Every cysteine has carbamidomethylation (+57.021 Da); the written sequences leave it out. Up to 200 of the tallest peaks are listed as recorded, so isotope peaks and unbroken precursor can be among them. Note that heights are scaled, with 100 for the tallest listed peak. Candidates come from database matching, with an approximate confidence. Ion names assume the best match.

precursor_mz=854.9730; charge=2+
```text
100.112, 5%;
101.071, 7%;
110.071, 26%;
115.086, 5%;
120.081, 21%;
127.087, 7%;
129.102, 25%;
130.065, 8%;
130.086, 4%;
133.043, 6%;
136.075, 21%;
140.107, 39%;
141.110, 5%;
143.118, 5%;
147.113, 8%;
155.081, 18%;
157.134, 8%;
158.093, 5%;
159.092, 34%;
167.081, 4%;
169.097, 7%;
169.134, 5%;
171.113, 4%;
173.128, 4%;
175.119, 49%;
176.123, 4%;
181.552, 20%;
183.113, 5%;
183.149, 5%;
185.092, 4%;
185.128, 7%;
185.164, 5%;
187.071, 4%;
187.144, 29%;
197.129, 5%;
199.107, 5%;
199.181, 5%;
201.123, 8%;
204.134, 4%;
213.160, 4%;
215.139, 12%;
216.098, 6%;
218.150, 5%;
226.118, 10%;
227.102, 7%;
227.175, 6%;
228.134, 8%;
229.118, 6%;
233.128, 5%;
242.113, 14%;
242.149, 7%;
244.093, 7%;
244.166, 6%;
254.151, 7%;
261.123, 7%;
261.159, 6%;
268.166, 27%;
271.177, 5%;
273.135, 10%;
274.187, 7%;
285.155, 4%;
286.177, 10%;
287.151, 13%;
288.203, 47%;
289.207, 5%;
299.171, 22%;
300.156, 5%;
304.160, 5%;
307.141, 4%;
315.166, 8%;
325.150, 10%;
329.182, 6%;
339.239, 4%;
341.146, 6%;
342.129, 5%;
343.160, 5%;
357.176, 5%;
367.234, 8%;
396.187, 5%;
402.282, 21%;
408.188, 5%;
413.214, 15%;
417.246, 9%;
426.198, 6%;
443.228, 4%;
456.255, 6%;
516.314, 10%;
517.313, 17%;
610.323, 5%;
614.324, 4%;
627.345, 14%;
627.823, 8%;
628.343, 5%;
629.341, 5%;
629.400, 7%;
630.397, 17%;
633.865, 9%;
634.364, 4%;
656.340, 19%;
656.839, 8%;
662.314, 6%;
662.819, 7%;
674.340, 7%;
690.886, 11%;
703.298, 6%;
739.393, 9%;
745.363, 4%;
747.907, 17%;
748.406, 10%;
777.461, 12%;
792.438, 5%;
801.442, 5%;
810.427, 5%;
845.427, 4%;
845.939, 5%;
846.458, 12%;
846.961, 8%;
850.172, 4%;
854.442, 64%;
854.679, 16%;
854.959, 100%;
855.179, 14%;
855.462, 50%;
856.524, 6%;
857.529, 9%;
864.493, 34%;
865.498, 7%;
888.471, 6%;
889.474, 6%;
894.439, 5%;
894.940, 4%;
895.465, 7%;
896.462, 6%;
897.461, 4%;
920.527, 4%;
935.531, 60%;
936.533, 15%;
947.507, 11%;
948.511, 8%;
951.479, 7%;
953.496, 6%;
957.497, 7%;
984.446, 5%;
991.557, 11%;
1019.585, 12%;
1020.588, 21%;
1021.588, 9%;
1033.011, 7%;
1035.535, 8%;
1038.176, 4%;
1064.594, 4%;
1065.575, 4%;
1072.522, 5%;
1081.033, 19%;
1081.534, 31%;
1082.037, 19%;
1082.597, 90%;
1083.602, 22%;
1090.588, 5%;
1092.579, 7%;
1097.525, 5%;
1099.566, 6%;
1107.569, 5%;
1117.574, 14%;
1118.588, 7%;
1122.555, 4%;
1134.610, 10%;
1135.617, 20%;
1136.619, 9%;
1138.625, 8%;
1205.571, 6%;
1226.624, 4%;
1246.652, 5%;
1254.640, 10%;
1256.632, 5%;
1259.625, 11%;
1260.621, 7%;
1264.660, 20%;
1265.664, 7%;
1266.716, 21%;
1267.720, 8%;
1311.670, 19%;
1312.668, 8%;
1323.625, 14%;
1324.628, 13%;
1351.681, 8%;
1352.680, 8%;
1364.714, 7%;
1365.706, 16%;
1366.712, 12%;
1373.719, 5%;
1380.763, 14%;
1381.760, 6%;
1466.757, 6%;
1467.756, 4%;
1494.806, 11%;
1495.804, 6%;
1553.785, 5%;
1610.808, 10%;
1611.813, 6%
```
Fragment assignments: 175.12 y1 +R, 274.19 y2 +V, 402.28 y3 +K, 517.31 y4 +D, 630.40 y5 +I, 777.46 y6 +F, 864.49 y7 +S, 935.53 y8 +A, 1082.60 y9 +F, 1266.72 y10 +K[Propionyl], 633.87 y10^2, 1380.76 y11 +N, 690.89 y11^2, 1494.81 y12 +N, 747.91 y12^2, 215.14 b2 +TL, 329.18 b3 +N, 443.23 b4 +N, 627.35 b5 +K[Propionyl], 158.09 y1-17, 1064.59 y9-18, 1065.58 y9-17, 739.39 y12-17^2, 197.13 b2-18, 426.20 b4-17, 610.32 b5-17, 187.14 a2, 846.46 precursor-17^2, 413.21 int. NNK[Propionyl], 120.08 Imm-F, 176.12 y1 iso1, 628.34 b5 iso1, 634.36 y10^2 iso1, 748.41 y12^2 iso1, 846.96 precursor-17^2 iso1, 865.50 y7 iso1, 936.53 y8 iso1, 1083.60 y9 iso1, 1267.72 y10 iso1, 1381.76 y11 iso1, 1495.80 y12 iso1
Potential peptides:
1. TLNNK[Propionyl]FASFIDKVR: 0.90
Mods: propionylation on K5; Molecular formula: C78H125N21O22; Error: +0.4 ppm; Share of listed intensity explained: 29%; Bond coverage: 12 of 13; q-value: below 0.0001; Measured neutral mass: 1707.931 Da

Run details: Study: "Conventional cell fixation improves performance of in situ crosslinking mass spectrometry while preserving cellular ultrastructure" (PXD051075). Species in the dataset: Escherichia coli and Homo sapiens. Protein cleavage by trypsin. The measurements used Orbitrap Eclipse as the mass spectrometer and HCD for fragmentation.